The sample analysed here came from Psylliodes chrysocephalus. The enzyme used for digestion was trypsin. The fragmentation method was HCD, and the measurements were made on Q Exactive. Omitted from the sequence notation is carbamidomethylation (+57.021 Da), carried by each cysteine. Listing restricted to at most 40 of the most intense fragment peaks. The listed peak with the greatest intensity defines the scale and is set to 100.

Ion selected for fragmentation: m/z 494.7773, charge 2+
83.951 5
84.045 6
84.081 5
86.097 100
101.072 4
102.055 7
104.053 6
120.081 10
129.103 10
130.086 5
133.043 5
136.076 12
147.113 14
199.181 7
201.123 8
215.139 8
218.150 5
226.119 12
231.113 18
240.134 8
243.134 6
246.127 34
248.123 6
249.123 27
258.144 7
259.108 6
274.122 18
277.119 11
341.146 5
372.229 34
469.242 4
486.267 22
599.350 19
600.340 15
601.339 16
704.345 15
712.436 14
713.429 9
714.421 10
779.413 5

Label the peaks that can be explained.
- imm. L/I, 86.097
- y3, 372.229
- a2, 249.123
- y4, 486.267
- y5, 599.350
- y1, 147.113
- y6, 712.436
- PQ internal, 226.119
- b2, 277.119
- y1-H2O, 129.103
- imm. F, 120.081
- a1, 102.055
- y2-NH3, 258.144
- imm. E-H2O, 84.045
- b2-H2O, 259.108
- imm. K-NH3, 84.081
- y1-NH3, 130.086
- imm. Q, 101.072
- y4-NH3, 469.242

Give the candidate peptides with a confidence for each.
EFLLNPQK (0.99)